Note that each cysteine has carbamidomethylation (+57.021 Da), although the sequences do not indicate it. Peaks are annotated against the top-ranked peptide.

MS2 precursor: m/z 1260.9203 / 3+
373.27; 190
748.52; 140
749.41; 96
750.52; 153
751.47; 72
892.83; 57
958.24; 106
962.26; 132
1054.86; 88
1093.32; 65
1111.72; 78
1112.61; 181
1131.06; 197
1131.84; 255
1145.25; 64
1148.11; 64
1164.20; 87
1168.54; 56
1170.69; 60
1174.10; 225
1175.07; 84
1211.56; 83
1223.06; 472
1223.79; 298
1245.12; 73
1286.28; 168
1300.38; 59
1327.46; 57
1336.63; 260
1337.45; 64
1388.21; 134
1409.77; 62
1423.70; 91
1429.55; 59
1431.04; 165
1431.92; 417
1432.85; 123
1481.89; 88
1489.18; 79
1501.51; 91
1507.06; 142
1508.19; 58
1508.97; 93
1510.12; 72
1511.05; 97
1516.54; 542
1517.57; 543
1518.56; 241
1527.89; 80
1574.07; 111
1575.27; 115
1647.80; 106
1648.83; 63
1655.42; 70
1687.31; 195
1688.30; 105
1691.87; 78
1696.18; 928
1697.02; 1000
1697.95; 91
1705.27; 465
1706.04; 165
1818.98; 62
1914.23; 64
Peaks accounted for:
373.27 y_3
748.52 y_6
1111.72 y_9
958.24 y_16(2+)
1431.04 y_25(2+)
1516.54 y_27(2+)
1574.07 y_28(2+)
1696.18 y_30(2+)
1223.06 y_32(3+)
750.52 b_6
1211.56 b_11
1481.89 b_26(2+)
1409.77 y_12-NH3
751.47 b_6 isotope
Peptide matches: {"DFKPFDGISGFPNVETDRFANSLDEYAPYDPEK": "highly likely, 90%"}
Monoisotopic mass: 3779.7268 Da | Precursor error: +3.3 ppm | Share of listed intensity explained: 30% | Cleavages seen: 11 of 32 | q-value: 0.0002 | Observed mass: 3779.739 Da | Residues the ladder does not order: F2-K3, P4-F5, G7-I8, S9-F11, P12-D17, R18-D24, E25-Y26, P28-D30, P31-K33

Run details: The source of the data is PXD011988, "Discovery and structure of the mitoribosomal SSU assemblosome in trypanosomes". Biological source: Trypanosoma brucei brucei TREU927. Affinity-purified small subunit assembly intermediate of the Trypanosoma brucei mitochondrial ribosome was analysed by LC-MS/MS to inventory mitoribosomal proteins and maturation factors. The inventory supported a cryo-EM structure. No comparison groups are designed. Conditions of this sample: strain: TREU927; material: affinity-purified mitoribosomal small subunit assembly intermediate. Proteins were subjected to digestion with trypsin. For these measurements the instrument was LTQ Orbitrap Elite. The fragment scans are low resolution (about ±0.5 m/z).